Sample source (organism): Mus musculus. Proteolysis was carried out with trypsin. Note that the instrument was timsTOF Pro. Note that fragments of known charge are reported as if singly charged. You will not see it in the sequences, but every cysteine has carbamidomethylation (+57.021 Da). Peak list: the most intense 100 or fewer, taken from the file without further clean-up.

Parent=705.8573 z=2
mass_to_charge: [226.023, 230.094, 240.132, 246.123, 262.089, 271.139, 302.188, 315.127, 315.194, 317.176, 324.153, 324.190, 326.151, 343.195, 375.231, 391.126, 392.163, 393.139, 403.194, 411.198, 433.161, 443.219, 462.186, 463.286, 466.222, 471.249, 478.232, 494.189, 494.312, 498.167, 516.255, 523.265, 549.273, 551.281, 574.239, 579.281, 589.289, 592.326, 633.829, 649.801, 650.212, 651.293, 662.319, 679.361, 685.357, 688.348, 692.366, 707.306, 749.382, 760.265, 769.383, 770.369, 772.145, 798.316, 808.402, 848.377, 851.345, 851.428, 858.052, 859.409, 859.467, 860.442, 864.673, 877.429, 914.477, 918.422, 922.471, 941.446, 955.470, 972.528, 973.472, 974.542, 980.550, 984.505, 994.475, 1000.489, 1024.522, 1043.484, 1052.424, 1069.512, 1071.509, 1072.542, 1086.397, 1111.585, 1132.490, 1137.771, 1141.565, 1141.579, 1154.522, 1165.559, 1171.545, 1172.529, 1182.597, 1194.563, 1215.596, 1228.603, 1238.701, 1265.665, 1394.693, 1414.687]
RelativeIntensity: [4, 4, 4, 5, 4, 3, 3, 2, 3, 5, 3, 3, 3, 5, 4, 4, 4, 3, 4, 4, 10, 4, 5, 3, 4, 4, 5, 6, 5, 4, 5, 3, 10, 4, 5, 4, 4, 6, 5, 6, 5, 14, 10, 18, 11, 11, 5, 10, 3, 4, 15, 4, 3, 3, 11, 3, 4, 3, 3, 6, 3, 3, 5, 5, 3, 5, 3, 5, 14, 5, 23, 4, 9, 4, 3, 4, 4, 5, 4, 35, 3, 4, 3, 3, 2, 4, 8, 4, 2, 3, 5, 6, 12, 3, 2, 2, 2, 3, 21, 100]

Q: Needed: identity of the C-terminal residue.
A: Lysine, i.e. K.

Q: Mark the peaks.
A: 463.286 -> y4; 592.326 -> y5; 679.361 -> y6; 808.402 -> y7; 955.470 -> y8; 1069.512 -> y9; 1182.597 -> y10; 324.190 -> b3-H2O

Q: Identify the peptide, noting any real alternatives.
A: EVINFESESTKK [confident]

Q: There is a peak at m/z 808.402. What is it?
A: Identity of m/z 808.402: y7 - the last 7 residues (ESESTKK), charge 1+.

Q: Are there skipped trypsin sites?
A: 1 altogether: after K11.

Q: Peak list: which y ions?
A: y4, y5, y6, y7, y8, y9 and y10.

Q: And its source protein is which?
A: Cilia- and flagella- associated protein 210 (Cfap210, A0JLY1), residues 471 to 482.